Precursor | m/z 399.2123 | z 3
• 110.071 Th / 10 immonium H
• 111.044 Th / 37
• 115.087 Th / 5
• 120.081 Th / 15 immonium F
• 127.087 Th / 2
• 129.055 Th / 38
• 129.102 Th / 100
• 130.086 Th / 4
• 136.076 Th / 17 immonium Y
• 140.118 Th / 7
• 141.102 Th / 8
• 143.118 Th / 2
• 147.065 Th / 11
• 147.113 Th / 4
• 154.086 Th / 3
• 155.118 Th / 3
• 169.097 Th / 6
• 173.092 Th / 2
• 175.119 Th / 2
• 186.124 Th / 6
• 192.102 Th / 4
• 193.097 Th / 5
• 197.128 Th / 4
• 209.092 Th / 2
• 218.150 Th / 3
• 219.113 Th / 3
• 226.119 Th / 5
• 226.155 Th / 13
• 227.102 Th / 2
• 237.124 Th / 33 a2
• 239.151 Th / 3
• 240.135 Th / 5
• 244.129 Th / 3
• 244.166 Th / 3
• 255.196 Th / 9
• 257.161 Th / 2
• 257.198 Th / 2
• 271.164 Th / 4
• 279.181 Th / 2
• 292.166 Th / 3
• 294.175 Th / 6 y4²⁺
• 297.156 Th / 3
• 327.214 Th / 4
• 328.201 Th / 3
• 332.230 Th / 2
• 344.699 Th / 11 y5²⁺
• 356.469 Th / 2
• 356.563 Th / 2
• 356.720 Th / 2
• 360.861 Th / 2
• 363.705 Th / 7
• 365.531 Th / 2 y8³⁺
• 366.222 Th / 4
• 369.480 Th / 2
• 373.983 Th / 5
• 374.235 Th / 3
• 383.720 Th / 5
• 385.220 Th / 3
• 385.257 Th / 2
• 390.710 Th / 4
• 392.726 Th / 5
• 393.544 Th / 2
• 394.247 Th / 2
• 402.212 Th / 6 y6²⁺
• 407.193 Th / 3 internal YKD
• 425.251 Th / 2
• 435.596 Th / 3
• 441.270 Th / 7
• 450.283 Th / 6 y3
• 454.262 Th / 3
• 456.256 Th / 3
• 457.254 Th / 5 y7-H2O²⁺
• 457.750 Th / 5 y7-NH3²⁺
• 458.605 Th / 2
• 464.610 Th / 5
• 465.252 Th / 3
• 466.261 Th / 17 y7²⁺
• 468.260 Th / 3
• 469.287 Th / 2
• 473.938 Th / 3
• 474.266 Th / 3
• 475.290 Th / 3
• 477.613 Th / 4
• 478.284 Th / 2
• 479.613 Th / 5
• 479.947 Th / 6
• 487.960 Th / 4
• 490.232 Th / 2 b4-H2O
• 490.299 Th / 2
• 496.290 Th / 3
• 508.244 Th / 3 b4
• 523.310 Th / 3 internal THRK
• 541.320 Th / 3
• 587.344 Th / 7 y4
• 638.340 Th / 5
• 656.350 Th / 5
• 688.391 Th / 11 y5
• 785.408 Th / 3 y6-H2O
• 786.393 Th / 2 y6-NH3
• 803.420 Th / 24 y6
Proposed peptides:
1. TYKDTHRKF (99%)
Molecular formula: C54H82N16O15
Calculated monoisotopic mass: 1194.6146 Da
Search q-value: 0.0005
Protein match: Intraflagellar transport protein 88 homolog (IFT88, Q13099)
Location: 676-684
Organism: Homo sapiens
Stretches of unproven order: R7-F9

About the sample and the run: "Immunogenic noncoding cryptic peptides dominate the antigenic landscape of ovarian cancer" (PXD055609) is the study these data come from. Sample: Homo sapiens. Experimental condition: clinical group: metastatic ovarian cancer; extract: HLA class I immunopeptidome. Data were acquired on peptides that had not been treated with a protease. For these measurements the instrument was Orbitrap Eclipse and fragmentation was done by HCD.